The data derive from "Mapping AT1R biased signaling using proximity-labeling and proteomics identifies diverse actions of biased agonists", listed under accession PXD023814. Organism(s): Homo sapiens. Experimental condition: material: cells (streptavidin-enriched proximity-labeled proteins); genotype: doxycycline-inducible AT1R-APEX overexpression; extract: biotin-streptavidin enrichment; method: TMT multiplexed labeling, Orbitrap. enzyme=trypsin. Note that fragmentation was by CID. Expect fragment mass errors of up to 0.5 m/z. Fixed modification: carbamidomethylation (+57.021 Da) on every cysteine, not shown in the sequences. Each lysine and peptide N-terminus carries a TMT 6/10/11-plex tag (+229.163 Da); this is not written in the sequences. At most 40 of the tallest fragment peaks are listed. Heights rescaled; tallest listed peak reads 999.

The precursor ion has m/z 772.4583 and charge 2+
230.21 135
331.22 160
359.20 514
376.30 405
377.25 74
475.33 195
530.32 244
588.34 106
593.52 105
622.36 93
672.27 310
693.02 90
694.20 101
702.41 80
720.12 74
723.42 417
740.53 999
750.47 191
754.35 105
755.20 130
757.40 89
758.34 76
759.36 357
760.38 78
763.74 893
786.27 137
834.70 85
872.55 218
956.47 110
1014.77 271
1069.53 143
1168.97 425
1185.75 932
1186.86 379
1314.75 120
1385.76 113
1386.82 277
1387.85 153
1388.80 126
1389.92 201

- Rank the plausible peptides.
  1) EPSEIGNLVK - very strong, 99%

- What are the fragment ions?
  {"331.22": "a1", "359.20": "b1", "376.30": "y1", "377.25": "y1 13C", "475.33": "y2", "588.34": "y3", "593.52": "y9(2+)", "672.27": "b4", "702.41": "y4", "757.40": "a5", "759.36": "y5", "760.38": "y5 13C", "763.74": "p-H2O(2+)", "872.55": "y6", "956.47": "b7", "1069.53": "b8", "1185.75": "y9", "1186.86": "y9 13C"}